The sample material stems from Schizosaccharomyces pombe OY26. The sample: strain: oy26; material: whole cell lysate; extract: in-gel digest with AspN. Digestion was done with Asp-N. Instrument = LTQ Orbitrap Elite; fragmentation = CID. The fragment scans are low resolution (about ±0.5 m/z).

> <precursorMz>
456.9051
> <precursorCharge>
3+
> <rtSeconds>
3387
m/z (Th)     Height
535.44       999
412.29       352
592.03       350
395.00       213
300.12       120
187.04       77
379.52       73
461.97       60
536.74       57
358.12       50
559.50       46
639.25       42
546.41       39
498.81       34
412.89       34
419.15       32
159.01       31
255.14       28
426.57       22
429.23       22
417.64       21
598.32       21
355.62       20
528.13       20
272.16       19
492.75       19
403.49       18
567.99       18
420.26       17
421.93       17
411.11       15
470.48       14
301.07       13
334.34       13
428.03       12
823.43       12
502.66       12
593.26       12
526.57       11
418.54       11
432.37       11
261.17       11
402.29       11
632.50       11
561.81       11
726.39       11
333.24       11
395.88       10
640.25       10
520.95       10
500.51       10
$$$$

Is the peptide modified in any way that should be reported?
None to report.

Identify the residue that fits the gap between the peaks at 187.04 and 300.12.
The observed gap, 113.08, agrees with the residue mass of leucine or isoleucine (L/I), 113.08.

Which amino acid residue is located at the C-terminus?
R = arginine.

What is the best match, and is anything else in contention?
DALFVPQQHSAR (near certain, 99%)

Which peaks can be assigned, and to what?
159.01 is a2 | 187.04 is b2 | 300.12 is b3 | 395.00 is y10(3+) | 412.29 is y7(2+) | 429.23 is b4-H2O | 461.97 is y8(2+) | 535.44 is y9(2+) | 546.41 is b5 | 592.03 is y10(2+) | 598.32 is y5

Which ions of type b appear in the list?
b2, b3 and b5.

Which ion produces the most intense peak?
The peak at m/z 535.44 is the ion y9(2+), which here means the last 9 residues (FVPQQHSAR), charge 2+.

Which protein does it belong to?
Phenylalanine--tRNA ligase alpha subunit (frs2, O42870), residues 259 to 270.